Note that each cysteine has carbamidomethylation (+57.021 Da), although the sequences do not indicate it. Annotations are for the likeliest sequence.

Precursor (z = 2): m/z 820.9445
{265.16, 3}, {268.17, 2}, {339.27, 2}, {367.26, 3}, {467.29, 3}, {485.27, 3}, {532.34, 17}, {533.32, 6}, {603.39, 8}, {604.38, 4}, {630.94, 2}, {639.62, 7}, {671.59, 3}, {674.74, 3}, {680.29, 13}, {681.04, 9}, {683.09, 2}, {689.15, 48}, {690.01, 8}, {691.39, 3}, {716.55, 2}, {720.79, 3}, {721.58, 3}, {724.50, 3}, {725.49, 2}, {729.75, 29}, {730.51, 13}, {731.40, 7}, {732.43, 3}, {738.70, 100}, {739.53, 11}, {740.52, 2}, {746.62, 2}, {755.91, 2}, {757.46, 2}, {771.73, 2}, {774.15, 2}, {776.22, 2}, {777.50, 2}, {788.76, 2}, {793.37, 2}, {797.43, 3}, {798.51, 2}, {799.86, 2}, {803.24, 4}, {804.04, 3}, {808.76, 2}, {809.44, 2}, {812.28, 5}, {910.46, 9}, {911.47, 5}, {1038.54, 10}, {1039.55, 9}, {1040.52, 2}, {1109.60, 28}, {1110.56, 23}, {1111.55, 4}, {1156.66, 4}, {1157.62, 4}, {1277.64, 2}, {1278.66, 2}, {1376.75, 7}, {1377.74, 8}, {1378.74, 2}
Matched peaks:
- y2, 265.16
- y5, 532.34
- y6, 603.39
- y11, 1156.66
- b4, 485.27
- b7, 797.43
- b8, 910.46
- b9, 1038.54
- b10, 1109.60
- b12, 1277.64
- b13, 1376.75
- b13^2, 689.15
- b14^2, 738.70
- b4-18, 467.29
- y5 13C, 533.32
- y6 13C, 604.38
- b7 13C, 798.51
- b8 13C, 911.47
- b10 13C, 1110.56
- y11 13C, 1157.62
- b12 13C, 1278.66
Proposed peptides: {"HLSFPTNIQAPAVVF": 0.99}
Mods: none
Molecular formula: C78H117N19O20
Mass error: +1.4 ppm
Bond coverage: 8 of 14
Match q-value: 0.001
Precursor neutral mass: 1639.874 Da

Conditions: Sample organism: Homo sapiens. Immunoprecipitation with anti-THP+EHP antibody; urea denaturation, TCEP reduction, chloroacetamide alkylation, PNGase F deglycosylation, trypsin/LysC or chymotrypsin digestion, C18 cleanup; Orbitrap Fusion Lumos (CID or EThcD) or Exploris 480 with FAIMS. Sample details: method: Orbitrap Fusion Lumos, chymotrypsin digest, CID. The digestion used chymotrypsin. Fragmented by CID. Low-resolution MS/MS; allow 0.5 m/z on fragment masses.